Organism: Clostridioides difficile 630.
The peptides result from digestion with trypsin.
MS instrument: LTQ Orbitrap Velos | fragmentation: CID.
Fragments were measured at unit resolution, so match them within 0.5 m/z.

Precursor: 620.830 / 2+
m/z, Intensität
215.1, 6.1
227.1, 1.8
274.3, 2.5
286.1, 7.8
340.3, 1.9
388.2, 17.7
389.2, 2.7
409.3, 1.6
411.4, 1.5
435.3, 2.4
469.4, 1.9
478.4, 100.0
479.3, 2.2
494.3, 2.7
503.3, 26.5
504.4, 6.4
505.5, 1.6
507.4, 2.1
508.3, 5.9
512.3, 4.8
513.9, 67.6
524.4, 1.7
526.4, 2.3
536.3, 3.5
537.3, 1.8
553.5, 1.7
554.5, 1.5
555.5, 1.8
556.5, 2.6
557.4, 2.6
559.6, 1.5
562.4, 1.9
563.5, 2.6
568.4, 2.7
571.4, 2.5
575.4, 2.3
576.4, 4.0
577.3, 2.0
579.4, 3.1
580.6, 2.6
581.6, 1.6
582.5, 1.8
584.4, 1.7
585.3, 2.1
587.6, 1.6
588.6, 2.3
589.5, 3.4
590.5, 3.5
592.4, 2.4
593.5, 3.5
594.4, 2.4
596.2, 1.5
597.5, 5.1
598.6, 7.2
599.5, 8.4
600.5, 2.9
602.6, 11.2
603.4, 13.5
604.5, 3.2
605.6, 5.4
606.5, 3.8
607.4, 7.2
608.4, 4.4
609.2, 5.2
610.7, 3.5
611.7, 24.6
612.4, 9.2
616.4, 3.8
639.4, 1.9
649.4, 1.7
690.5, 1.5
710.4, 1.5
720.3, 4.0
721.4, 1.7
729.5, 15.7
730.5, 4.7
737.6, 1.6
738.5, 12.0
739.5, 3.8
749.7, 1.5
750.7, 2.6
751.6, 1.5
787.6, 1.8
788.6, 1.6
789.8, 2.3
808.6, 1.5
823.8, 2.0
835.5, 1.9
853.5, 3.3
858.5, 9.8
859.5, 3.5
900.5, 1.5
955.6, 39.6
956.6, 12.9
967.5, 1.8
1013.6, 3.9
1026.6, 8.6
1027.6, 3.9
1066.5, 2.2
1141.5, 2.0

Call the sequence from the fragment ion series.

The precursor at m/z 620.830, charge 2+, has a neutral mass of 1239.645 Da.

y ladder, read from the C-terminal end, beginning with water plus a proton (19.018):
y2 274.3: +255.3 = tentatively R + V, order unknown
y3 388.2: +113.9 = N
y4 503.3: +115.1 = D
y5 616.4: +113.1 = L/I
y6 729.5: +113.1 = L/I
y7 858.5: +129.0 = E
y8 955.6: +97.1 = P
y9 1026.6: +71.0 = A
Between the last y ion and the whole peptide (MH+): 214.1 = tentatively D + V, or L/I + T, order unknown

Reading from the N-terminal end, the b series starts at a proton (1.007):
b2 215.1: +214.1 = tentatively D + V, or L/I + T, order unknown
b3 286.1: +71.0 = A
b5 512.3: +226.2 = tentatively E + P, or L/I + L/I, order unknown
b7 738.5: +226.2 = tentatively E + P, or L/I + L/I, order unknown
b8 853.5: +115.0 = D
b10 1066.5: +213.0 = tentatively G + R, or N + V, order unknown
What is left from the last b ion to MH+ less water: 156.1 = R

The complement of y 274.3 lies 99.1 from b 1066.5: V

That gives [214.1]APELLDNVR; these steps do not settle the rest. Leu and Ile weigh the same, so both are written L.

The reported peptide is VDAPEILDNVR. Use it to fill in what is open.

VD weighs 214.095, for the gap of 214.1.
Peptide mass: 1239.646 Da (calculated).

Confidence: 99%
Fragment assignments:
| m/z | ion |
|---|---|
| 215.1 | b2+ |
| 274.3 | y2+ |
| 286.1 | b3+ |
| 388.2 | y3+ |
| 389.2 | y3+ isotope |
| 478.4 | y8++ |
| 494.3 | b5-H2O+ |
| 503.3 | y4+ |
| 504.4 | y4+ isotope |
| 512.3 | b5+ |
| 513.9 | y9++ |
| 571.4 | y10++ |
| 607.4 | b6-H2O+ |
| 611.7 | prec-H2O++ |
| 616.4 | y5+ |
| 729.5 | y6+ |
| 730.5 | y6+ isotope |
| 738.5 | b7+ |
| 739.5 | b7+ isotope |
| 853.5 | b8+ |
| 858.5 | y7+ |
| 859.5 | y7+ isotope |
| 955.6 | y8+ |
| 956.6 | y8+ isotope |
| 1026.6 | y9+ |
| 1027.6 | y9+ isotope |
| 1066.5 | b10+ |